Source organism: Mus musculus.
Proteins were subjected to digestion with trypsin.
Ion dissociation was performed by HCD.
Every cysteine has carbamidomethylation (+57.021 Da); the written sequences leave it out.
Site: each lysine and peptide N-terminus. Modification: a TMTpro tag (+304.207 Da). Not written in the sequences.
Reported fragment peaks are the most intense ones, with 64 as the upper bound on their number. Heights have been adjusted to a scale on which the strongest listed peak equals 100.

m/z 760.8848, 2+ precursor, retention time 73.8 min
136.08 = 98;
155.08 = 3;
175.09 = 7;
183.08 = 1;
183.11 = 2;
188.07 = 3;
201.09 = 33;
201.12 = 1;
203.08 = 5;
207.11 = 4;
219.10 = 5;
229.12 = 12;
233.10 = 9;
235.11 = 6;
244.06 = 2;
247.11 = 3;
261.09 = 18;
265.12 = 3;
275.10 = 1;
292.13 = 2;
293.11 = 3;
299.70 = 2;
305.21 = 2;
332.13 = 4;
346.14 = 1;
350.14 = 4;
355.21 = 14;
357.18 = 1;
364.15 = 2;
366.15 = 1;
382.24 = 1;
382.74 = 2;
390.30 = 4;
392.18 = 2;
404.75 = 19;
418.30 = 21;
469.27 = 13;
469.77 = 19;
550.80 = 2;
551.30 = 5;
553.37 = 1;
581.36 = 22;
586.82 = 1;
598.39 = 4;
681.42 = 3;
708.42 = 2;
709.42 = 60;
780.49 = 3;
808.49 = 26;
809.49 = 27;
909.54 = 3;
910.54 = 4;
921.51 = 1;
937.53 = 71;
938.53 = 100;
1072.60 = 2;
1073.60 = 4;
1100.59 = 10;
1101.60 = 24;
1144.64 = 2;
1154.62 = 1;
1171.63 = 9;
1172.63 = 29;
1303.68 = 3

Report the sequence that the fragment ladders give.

The precursor ion (m/z 760.8848, charge 2+) has a neutral mass of 1519.755 Da.

b ladder, starting at 1.007 for a proton, read from the N-terminus:
b1 418.30: +417.29 = L/I with the terminal +304.21
b2 581.36: +163.06 = Y
b3 709.42: +128.06 = Q
b4 808.49: +99.07 = V
b5 937.53: +129.04 = E
b6 1100.59: +163.06 = Y
b7 1171.63: +71.04 = A
Whole peptide (MH+, less water) minus the last b ion: 331.12 = an unassigned stretch

Result: LYQVEYA<gap 331.12>, incomplete where a mass is shown. I and L are not distinguished.

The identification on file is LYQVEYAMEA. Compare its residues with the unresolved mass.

- MEA: calculated 331.120, observed 331.12
Total: 1519.755 Da calculated, 1519.755 Da from the precursor.

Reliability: 0.99
Matched peaks:
m/z 219.10: y2
m/z 350.14: y3
m/z 418.30: b1
m/z 581.36: b2
m/z 709.42: b3
m/z 808.49: b4
m/z 937.53: b5
m/z 1100.59: b6
m/z 1171.63: b7
m/z 201.09: y2-H2O
m/z 332.13: y3-H2O
m/z 390.30: a1
m/z 553.37: a2
m/z 681.42: a3
m/z 780.49: a4
m/z 909.54: a5
m/z 1072.60: a6
m/z 175.09: AM-CO internal
m/z 201.12: VE-CO internal
m/z 203.08: AM internal
m/z 207.11: YA-CO internal
m/z 229.12: VE internal
m/z 233.10: ME-CO internal
m/z 235.11: YA internal
m/z 261.09: ME internal
m/z 265.12: EY-CO internal
m/z 275.10: EY-H2O internal
m/z 292.13: YQ internal
m/z 293.11: EY internal
m/z 346.14: EYA-H2O internal
m/z 357.18: QVE internal
m/z 364.15: EYA internal
m/z 366.15: YAM internal
m/z 392.18: VEY internal
m/z 136.08: Y immonium
m/z 305.21: intact tag
m/z 809.49: b4 13C